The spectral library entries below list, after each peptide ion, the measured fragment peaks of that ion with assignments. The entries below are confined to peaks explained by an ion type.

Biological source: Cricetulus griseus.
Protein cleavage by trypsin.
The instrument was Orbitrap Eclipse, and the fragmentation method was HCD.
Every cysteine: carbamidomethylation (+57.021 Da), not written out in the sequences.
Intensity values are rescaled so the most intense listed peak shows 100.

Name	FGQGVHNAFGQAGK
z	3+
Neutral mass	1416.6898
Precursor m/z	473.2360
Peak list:
  m/z 147.112, intensità 48 "y(1)"
  m/z 177.101, intensità 31 "a(2)"
  m/z 186.087, intensità 21 "internal GQ"
  m/z 186.124, intensità 11 "y(2)-18"
  m/z 204.134, intensità 50 "y(2)"
  m/z 205.097, intensità 31 "b(2)"
  m/z 243.107, intensità 14 "internal GQG"
  m/z 258.144, intensità 13 "y(3)-17"
  m/z 275.171, intensità 29 "y(3)"
  m/z 304.162, intensità 18 "y(6)^2"
  m/z 460.250, intensità 25 "y(5)"
  m/z 465.232, intensità 47 "y(9)^2"
  m/z 543.278, intensità 35 "y(11)^2"
  m/z 607.317, intensità 27 "y(6)"
  m/z 635.816, intensità 100 "y(13)^2"
  m/z 678.356, intensità 26 "y(7)"
  m/z 792.397, intensità 43 "y(8)"
  m/z 811.379, intensità 14 "b(8)"
  m/z 929.453, intensità 34 "y(9)"
$$$$
Certainty: high, 99%

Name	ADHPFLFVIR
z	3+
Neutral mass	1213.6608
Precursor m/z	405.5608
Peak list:
  m/z 158.092, intensità 6 "y(1)-17"
  m/z 175.118, intensità 34 "y(1)"
  m/z 185.165, intensità 6 "internal VI-28"
  m/z 194.140, intensità 3 "y(3)^2"
  m/z 213.161, intensità 4 "internal VI"
  m/z 217.134, intensità 10 "internal PF-28"
  m/z 225.098, intensità 3 "internal DH-28"
  m/z 233.165, intensità 14 "internal FL-28"
  m/z 245.129, intensità 6 "internal PF"
  m/z 253.092, intensità 4 "internal DH"
  m/z 261.160, intensità 7 "internal FL"
  m/z 267.673, intensità 8 "y(4)^2"
  m/z 324.129, intensità 37 "b(3)"
  m/z 382.186, intensità 4 "internal HPF"
  m/z 387.270, intensità 88 "y(3)"
  m/z 421.179, intensità 12 "b(4)"
  m/z 517.317, intensità 4 "y(4)-17"
  m/z 534.338, intensità 100 "y(4)"
  m/z 540.251, intensità 21 "a(5)"
  m/z 550.240, intensità 4 "b(5)-18"
  m/z 568.250, intensità 62 "b(5)"
  m/z 653.341, intensità 12 "a(6)"
  m/z 681.334, intensità 27 "b(6)"
  m/z 828.404, intensità 6 "b(7)"
  m/z 891.542, intensità 3 "y(7)"
$$$$
Certainty: fairly high, 90%
Other contenders: ADHPFLFIVR [very low, 10%]

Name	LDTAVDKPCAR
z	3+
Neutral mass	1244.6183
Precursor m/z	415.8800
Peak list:
  m/z 175.119, intensità 47 "y(1)"
  m/z 201.123, intensità 80 "a(2)"
  m/z 229.118, intensità 32 "b(2)"
  m/z 270.109, intensità 38 "internal DTA-18"
  m/z 288.119, intensità 24 "internal DTA"
  m/z 316.171, intensità 16 "y(5)^2"
  m/z 373.683, intensità 15 "y(6)^2"
  m/z 423.218, intensità 44 "y(7)^2"
  m/z 423.716, intensità 47 "y(7)^2 13C"
  m/z 458.734, intensità 51 "y(8)^2"
  m/z 500.737, intensità 17 "b(9)^2"
  m/z 503.237, intensità 100 "y(4)"
  m/z 509.259, intensità 72 "y(9)^2"
  m/z 557.771, intensità 48 "y(10)-18^2"
  m/z 566.774, intensità 48 "y(10)^2"
  m/z 631.333, intensità 52 "y(5)"
  m/z 746.358, intensità 84 "y(6)"
  m/z 845.429, intensità 29 "y(7)"
$$$$
Certainty: high, 99%

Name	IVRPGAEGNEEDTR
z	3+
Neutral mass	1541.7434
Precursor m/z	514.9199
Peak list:
  m/z 157.110, intensità 4 "y(1)-18"
  m/z 172.071, intensità 7 "internal GN"
  m/z 175.119, intensità 16 "y(1)"
  m/z 185.164, intensità 71 "a(2)"
  m/z 213.160, intensità 15 "b(2)"
  m/z 244.093, intensità 7 "internal NE"
  m/z 276.166, intensità 100 "y(2)"
  m/z 297.688, intensità 5 "b(6)^2"
  m/z 362.207, intensità 8 "b(7)^2"
  m/z 369.260, intensità 23 "b(3)"
  m/z 390.724, intensità 4 "b(8)^2"
  m/z 391.191, intensità 34 "y(3)"
  m/z 502.230, intensità 7 "y(4)-18"
  m/z 520.234, intensità 33 "y(4)"
  m/z 523.332, intensità 11 "b(5)"
  m/z 566.378, intensità 9 "a(6)"
  m/z 568.279, intensità 5 "b(11)-17^2"
  m/z 587.750, intensità 10 "y(11)^2"
  m/z 594.371, intensità 33 "b(6)"
  m/z 631.269, intensità 12 "y(5)-18"
  m/z 649.277, intensità 28 "y(5)"
  m/z 656.798, intensità 8 "y(12)-18^2"
  m/z 657.286, intensità 25 "y(12)-17^2"
  m/z 665.802, intensità 29 "y(12)^2"
  m/z 695.421, intensità 8 "a(7)"
  m/z 706.822, intensità 45 "y(13)-17^2"
  m/z 715.334, intensità 28 "y(13)^2"
  m/z 723.410, intensità 27 "b(7)"
  m/z 763.320, intensità 12 "y(6)"
  m/z 780.436, intensità 28 "b(8)"
  m/z 803.314, intensità 14 "y(7)-17"
  m/z 820.345, intensità 22 "y(7)"
  m/z 894.476, intensità 15 "b(9)"
$$$$
Certainty: high, 99%

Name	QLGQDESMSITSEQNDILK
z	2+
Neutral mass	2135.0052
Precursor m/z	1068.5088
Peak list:
  m/z 186.087, intensità 16 "internal GQ"
  m/z 214.154, intensità 28 "a(2)"
  m/z 224.137, intensità 5 "b(2)-18"
  m/z 225.121, intensità 5 "b(2)-17"
  m/z 242.150, intensità 15 "b(2)"
  m/z 260.196, intensità 18 "y(2)"
  m/z 299.171, intensità 21 "b(3)"
  m/z 301.112, intensità 8 "internal GQD"
  m/z 373.280, intensità 8 "y(3)"
  m/z 410.203, intensità 21 "b(4)-17"
  m/z 524.241, intensità 7 "b(5)-18"
  m/z 525.227, intensità 23 "b(5)-17"
  m/z 542.248, intensità 7 "b(5)"
  m/z 602.344, intensità 9 "y(5)"
  m/z 654.275, intensità 19 "b(6)-17"
  m/z 730.411, intensità 20 "y(6)"
  m/z 741.311, intensità 15 "b(7)-17"
  m/z 859.446, intensità 18 "y(7)"
  m/z 946.488, intensità 40 "y(8)"
  m/z 958.412, intensità 6 "b(9)-18"
  m/z 1030.506, intensità 6 "y(9)-17"
  m/z 1047.525, intensità 100 "y(9)"
  m/z 1059.508, intensità 75 "p-18^2"
  m/z 1160.595, intensità 27 "y(10)"
  m/z 1247.644, intensità 74 "y(11)"
  m/z 1378.694, intensità 37 "y(12)"
  m/z 1465.706, intensità 47 "y(13)"
  m/z 1576.745, intensità 8 "y(14)-18"
  m/z 1594.751, intensità 21 "y(14)"
  m/z 1709.805, intensità 24 "y(15)"
  m/z 1894.845, intensità 28 "y(17)"
$$$$
Certainty: high, 99%